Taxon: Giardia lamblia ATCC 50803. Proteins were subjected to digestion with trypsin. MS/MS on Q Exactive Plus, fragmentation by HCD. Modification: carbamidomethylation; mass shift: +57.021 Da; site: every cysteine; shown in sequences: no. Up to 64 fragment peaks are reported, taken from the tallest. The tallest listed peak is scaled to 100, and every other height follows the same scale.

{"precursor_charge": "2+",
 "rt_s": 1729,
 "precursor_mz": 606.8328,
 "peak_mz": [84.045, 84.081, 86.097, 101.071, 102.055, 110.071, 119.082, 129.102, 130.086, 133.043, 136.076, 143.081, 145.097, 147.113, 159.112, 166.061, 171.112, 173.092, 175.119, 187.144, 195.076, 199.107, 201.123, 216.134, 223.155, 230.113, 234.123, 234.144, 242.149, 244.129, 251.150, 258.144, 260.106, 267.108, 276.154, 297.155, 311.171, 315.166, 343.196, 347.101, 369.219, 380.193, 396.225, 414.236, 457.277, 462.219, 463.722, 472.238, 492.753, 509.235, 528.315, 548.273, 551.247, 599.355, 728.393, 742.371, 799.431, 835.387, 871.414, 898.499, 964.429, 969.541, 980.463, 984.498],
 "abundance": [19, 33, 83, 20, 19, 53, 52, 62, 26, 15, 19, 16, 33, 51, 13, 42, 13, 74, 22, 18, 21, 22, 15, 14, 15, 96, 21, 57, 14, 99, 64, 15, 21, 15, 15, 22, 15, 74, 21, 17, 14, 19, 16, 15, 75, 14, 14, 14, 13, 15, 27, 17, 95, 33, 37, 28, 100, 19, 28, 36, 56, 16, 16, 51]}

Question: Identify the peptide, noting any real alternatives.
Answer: TAAAVAEAAPAAAK (prob. 0.99)

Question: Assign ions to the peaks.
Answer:
  799.431 y9
  244.129 b3
  457.277 y5
  173.092 b2
  315.166 b4
  129.102 y1-H2O
  147.113 y1
  728.393 y8
  898.499 y10
  84.081 immonium K-NH3
  145.097 a2
  599.355 y7
  528.315 y6
  130.086 y1-NH3
  297.155 b4-H2O
  343.196 y4-NH3
  84.045 immonium E-H2O
  102.055 immonium E
  969.541 y11
  396.225 b5-H2O
  414.236 b5
  311.171 int AAPA
  201.123 y2-NH3
  216.134 a3
  242.149 int AAV

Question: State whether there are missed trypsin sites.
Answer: No missed cleavages.